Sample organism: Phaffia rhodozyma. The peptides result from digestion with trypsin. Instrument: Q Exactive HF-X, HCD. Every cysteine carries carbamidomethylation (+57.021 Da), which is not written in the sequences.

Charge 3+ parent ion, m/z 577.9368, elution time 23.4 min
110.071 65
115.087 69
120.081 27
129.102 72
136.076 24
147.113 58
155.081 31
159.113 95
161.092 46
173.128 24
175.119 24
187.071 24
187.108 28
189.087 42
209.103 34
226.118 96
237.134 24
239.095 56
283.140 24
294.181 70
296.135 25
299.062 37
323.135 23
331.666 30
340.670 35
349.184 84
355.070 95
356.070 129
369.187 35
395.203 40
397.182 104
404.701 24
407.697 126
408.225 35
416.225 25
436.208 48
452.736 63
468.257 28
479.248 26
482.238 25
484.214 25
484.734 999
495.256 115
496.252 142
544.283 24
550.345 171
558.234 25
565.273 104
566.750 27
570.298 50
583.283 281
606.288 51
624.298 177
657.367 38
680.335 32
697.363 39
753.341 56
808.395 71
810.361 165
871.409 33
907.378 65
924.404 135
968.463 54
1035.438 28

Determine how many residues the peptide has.
Length: 16 residues.

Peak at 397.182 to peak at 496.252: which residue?
Gap of 99.070 observed, consistent with residue mass 99.068 for valine (V).

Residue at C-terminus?
Residue: lysine (K).

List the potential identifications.
1. TSAHVSPQNGEESNFK, probability 99%

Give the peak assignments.
immonium H = 110.07; immonium F = 120.08; y1-H2O = 129.10; y1 = 147.11; internal VS-CO = 159.11; a2 = 161.09; internal GE = 187.07; internal VS = 187.11; b2 = 189.09; internal AH = 209.10; internal PQ = 226.12; internal HV = 237.13; b6-H2O++ = 283.14; y2 = 294.18; internal SAH = 296.14; b7-H2O++ = 331.67; b7++ = 340.67; a4 = 369.19; internal SAHV = 395.20; b4 = 397.18; b8++ = 404.70; y3 = 408.23; a5 = 468.26; y4 = 495.26; b5 = 496.25; b6-H2O = 565.27; y10-NH3++ = 566.75; b6 = 583.28; y5-H2O = 606.29; y5 = 624.30; b7 = 680.34; y6 = 753.34; b8 = 808.40; y7 = 810.36; y8-NH3 = 907.38; y8 = 924.40; y9-NH3 = 1035.44

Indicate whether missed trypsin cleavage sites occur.
Zero missed sites.

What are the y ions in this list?
y1, y2, y3, y4, y5, y6, y7 and y8.